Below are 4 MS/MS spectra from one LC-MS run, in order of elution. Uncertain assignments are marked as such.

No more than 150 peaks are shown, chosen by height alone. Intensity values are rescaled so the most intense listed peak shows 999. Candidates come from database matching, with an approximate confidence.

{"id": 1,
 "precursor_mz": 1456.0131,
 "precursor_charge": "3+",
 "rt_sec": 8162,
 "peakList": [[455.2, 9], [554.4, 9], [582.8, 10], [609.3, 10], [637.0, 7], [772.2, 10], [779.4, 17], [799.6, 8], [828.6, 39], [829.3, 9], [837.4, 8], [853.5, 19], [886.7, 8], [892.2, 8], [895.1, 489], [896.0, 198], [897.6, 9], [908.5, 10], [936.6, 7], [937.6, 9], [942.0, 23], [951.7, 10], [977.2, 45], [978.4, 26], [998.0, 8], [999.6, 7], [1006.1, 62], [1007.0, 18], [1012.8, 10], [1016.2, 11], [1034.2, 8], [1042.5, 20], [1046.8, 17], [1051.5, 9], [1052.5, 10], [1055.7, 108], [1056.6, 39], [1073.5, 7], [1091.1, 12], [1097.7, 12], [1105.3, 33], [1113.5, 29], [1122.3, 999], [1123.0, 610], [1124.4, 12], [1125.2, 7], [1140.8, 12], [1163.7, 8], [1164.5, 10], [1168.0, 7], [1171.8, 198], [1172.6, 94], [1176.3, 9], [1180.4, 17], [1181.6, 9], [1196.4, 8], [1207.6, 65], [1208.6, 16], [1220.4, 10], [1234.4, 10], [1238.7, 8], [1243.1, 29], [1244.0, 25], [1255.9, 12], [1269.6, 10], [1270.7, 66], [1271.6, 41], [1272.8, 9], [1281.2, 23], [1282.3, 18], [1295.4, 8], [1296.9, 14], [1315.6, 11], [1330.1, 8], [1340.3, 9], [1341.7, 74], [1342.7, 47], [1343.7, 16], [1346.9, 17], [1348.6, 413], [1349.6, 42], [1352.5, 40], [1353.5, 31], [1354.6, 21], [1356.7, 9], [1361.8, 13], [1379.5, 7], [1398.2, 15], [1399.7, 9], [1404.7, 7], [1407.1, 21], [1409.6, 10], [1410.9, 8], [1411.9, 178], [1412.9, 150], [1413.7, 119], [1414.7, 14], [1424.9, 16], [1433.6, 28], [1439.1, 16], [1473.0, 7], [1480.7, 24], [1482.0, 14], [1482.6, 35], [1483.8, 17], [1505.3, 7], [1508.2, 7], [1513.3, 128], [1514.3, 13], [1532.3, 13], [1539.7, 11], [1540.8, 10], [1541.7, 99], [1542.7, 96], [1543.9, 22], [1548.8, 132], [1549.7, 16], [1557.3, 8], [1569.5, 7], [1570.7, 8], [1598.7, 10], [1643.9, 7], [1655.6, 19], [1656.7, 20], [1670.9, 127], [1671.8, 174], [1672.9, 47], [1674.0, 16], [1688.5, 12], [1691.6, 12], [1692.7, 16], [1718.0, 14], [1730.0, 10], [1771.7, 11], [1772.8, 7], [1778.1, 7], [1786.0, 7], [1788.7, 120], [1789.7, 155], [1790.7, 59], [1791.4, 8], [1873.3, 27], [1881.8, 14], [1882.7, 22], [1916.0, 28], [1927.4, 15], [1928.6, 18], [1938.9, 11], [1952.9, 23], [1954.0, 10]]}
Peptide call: [TMT6plex]-LGLGIDEDEVAAEEPN[Deamidated]AAVPDEIPPLEGDEDASRMEEVD
Estimated confidence: 0.70
Not ruled out: [TMT6plex]-LGLGIDEDEVAAEEPNAAVPDEIPPLEGDEDASRMEEVD isolated at M+1, 0.10
Fragment ions (top candidate):
  895.1 y16^2
  1042.5 b8
  1122.3 y20^2
  1171.8 y21^2 or b9
  1270.7 b10
  1271.6 b10 13C
  1341.7 b11
  1342.7 b11 13C
  1348.6 y25^2
  1352.5 y12
  1353.5 y12 13C
  1513.3 y28^2
  1541.7 b13
  1542.7 b13 13C
  1548.8 y29^2
  1670.9 b14
  1788.7 y16
  1789.7 y16 13C
  1873.3 b34^2

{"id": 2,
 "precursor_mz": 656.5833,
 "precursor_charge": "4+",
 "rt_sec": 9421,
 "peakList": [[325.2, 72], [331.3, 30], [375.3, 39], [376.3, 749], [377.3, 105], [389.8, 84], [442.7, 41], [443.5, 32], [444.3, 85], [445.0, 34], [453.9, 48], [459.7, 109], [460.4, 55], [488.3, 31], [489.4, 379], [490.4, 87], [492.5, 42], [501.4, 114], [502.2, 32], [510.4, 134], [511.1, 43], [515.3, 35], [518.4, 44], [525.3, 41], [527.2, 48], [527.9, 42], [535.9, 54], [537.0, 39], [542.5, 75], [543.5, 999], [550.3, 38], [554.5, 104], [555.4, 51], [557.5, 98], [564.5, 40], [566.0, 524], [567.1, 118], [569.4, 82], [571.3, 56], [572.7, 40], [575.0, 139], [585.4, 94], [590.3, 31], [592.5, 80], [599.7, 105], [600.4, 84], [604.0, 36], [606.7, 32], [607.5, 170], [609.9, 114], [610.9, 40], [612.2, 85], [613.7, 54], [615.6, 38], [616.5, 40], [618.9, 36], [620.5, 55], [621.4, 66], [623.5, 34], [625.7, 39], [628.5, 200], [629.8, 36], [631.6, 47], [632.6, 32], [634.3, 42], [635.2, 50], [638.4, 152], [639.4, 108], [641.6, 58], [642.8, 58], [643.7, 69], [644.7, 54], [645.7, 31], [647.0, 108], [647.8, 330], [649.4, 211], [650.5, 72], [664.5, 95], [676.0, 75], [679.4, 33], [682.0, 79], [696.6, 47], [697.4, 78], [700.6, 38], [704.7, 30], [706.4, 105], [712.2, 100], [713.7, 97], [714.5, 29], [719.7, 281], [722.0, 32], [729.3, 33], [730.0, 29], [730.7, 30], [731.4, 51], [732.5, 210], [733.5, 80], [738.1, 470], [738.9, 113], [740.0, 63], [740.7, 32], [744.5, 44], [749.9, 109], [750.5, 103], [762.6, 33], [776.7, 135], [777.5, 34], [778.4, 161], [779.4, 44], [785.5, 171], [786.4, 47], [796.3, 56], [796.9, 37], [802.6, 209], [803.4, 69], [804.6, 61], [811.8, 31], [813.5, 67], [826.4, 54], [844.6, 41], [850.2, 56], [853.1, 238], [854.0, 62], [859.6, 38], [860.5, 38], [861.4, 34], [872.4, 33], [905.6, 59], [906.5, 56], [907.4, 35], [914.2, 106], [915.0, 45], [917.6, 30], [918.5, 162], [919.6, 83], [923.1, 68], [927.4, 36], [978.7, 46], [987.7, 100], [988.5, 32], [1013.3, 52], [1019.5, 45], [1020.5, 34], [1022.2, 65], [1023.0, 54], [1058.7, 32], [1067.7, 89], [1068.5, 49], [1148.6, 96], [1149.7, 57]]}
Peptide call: [TMT6plex]-ILEFWTEFNC[Carbamidomethyl]FQEC[Carbamidomethyl]LK[TMT6plex] isolated at M+1
Estimated confidence: 0.99
Not ruled out: -
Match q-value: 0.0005
Order not shown by the fragments: I1-E3, F11-Q12
Fragment ions:
  376.3 y1
  377.3 y1 13C
  389.8 y4^2
  489.4 y2
  490.4 y2 13C
  557.5 a3
  585.4 b3
  607.5 y7^2
  649.4 y3
  650.5 y3 13C
  664.5 y8^2
  732.5 b4
  733.5 b4 13C
  738.1 y9^2
  778.4 y4
  779.4 y4 13C
  785.5 b10^2
  802.6 y10^2
  853.1 y11^2
  914.2 b12-H2O^2
  918.5 b5
  919.6 b5 13C
  987.7 b13^2
  1067.7 b14^2
  1148.6 b7
  1149.7 b7 13C

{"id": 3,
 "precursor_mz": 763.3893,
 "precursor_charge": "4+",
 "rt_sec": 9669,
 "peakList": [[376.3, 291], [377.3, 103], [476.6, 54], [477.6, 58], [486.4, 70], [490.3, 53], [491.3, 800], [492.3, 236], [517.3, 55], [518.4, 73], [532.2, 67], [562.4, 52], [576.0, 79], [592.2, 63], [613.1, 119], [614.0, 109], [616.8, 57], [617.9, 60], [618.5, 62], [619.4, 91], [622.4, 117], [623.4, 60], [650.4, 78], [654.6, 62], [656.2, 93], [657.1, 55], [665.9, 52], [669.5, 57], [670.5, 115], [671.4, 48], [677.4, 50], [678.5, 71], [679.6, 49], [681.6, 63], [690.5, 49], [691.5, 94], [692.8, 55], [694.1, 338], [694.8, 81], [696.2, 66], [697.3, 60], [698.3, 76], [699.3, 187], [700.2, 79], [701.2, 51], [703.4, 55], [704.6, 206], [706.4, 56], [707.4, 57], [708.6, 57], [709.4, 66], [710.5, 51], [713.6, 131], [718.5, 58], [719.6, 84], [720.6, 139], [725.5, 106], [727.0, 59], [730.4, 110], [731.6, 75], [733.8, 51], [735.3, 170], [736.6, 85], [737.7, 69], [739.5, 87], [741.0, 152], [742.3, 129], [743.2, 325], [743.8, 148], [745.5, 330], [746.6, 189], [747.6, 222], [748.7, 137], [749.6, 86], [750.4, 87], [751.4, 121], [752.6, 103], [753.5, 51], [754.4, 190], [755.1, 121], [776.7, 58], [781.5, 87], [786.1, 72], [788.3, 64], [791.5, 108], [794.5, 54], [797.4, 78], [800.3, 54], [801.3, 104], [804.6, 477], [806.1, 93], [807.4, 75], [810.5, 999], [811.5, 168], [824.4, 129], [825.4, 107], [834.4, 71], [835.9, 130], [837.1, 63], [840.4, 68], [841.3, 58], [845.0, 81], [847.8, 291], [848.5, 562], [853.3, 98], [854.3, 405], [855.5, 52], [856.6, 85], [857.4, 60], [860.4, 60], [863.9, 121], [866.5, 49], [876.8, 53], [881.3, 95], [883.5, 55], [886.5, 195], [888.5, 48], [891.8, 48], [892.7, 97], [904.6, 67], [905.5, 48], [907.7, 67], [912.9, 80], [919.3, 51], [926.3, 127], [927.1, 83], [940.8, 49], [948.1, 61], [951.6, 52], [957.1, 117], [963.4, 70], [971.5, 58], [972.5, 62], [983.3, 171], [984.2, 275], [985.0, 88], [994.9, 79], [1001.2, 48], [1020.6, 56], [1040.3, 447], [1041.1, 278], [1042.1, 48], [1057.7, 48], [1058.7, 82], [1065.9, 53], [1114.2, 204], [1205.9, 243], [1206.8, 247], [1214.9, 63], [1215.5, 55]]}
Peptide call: [TMT6plex]-ASGEMASAQYITAALRDLFDSMDK[TMT6plex] isolated at M+1
Estimated confidence: 0.98
Not ruled out: -
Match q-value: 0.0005
Order not shown by the fragments: A1-A8, Q9-Y10, L15-R16, D17-L18
Fragment ions:
  376.3 y1
  377.3 y1 13C
  491.3 y2
  492.3 y2 13C
  622.4 y3
  623.4 y3 13C
  709.4 y4
  720.6 b12^2
  791.5 b14^2
  806.1 y12^2
  824.4 y5
  856.6 y13^2
  912.9 y14^2
  926.3 b16^2
  971.5 y6
  1040.3 b18^2
  1058.7 y16^2

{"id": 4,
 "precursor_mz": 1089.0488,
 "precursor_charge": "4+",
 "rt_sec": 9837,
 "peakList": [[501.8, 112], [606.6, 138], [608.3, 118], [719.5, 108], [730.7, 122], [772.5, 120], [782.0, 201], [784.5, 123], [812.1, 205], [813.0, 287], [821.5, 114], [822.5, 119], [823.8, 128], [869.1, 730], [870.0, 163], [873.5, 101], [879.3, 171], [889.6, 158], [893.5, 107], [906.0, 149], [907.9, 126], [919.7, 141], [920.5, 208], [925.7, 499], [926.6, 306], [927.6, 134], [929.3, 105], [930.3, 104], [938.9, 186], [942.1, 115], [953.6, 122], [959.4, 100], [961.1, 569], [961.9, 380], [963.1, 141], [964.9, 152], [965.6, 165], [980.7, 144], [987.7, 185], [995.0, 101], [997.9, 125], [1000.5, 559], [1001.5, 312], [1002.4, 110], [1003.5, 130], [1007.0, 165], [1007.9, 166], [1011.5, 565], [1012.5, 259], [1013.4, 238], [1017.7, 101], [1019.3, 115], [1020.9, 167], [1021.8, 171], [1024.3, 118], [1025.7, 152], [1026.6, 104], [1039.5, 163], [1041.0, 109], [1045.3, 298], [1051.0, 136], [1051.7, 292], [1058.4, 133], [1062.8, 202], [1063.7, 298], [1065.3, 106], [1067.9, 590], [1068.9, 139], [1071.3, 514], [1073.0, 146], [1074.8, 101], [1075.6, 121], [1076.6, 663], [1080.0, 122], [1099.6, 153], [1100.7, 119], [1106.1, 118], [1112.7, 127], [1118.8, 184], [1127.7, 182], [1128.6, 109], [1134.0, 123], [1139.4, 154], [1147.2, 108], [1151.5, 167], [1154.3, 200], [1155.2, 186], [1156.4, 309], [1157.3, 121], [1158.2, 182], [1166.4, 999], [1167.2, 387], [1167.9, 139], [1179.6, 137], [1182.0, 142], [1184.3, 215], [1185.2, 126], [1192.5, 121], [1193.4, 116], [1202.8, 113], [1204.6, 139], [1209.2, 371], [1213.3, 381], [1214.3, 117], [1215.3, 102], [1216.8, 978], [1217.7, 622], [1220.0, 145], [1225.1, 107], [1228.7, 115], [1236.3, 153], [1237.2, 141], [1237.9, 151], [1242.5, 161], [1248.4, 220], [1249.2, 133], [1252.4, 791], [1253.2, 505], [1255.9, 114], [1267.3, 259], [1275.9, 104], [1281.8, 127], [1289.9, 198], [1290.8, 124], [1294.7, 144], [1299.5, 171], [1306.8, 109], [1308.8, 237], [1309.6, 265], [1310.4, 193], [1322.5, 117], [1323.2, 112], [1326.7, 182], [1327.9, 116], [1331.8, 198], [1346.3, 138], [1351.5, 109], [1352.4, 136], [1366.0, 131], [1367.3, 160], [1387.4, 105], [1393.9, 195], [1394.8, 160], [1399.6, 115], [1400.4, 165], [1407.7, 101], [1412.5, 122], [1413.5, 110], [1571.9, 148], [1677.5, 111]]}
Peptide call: [TMT6plex]-FVNEAVM[Oxidation]C[Carbamidomethyl]LQEGILATPAEGDIGAVFGLGFPPC[Carbamidomethyl]LGGPFR isolated at M+1
Estimated confidence: 0.60
Not ruled out: -
Fragment ions:
  719.5 b4
  889.6 b6
  1000.5 y9
  1001.5 y9 13C
  1017.7 y20^2
  1166.4 y23^2
  1204.6 y11
  1216.8 y24^2
  1252.4 y25^2
  1308.8 y26^2
  1309.6 b9
  1310.4 b9 13C
  1393.9 y28^2

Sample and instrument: Sample origin: Homo sapiens. Digestion: trypsin. Spectra from Orbitrap Fusion Lumos, fragmentation method CID. The fragment scans are low resolution (about ±0.5 m/z).